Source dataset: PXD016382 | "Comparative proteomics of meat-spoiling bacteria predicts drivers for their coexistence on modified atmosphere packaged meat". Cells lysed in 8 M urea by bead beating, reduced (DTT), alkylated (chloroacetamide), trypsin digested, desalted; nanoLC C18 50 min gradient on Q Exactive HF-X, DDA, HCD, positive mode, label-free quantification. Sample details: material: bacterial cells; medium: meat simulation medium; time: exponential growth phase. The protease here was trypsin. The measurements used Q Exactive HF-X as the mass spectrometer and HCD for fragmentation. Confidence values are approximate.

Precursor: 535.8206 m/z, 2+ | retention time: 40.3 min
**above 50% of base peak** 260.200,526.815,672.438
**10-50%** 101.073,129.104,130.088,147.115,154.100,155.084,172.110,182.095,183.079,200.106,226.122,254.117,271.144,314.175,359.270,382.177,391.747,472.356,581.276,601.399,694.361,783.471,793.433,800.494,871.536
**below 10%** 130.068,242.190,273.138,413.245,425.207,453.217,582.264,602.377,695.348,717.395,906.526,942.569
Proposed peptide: QAAQAELVLK
Confidence: near certain, 99%
Lower-ranked matches: -
Molecular formula: C47H83N13O15 | Share of listed intensity explained: 89% | Cleavages seen: 9 of 9 | Protein match: Trigger factor (tig, A0A4R9CHU2) | Location: 146-155 | Species: Carnobacterium divergens | Neutral mass: 1069.627 Da | Order not fixed by the main ion series: none
Marked peaks: a1+ at 101.073, y1-H2O+ at 129.104, y1-NH3+ at 130.088, y1+ at 147.115, a2+ at 172.110, b2-H2O+ at 182.095, b2-NH3+ at 183.079, b2+ at 200.106, y2-H2O+ at 242.190, b3-NH3+ at 254.117, y2+ at 260.200, b3+ at 271.144, int(AEL) at 314.175, y3+ at 359.270, b4-NH3+ at 382.177, y7-H2O++ at 391.747, int(AELV) at 413.245, b5-NH3+ at 453.217, y4+ at 472.356, precursor-H2O++ at 526.815, b6-H2O+ at 581.276, b6-NH3+ at 582.264, y5+ at 601.399, y6+ at 672.438, b7-H2O+ at 694.361, b7-NH3+ at 695.348, y7-NH3+ at 783.471, b8-H2O+ at 793.433, y7+ at 800.494, y8+ at 871.536, y9+ at 942.569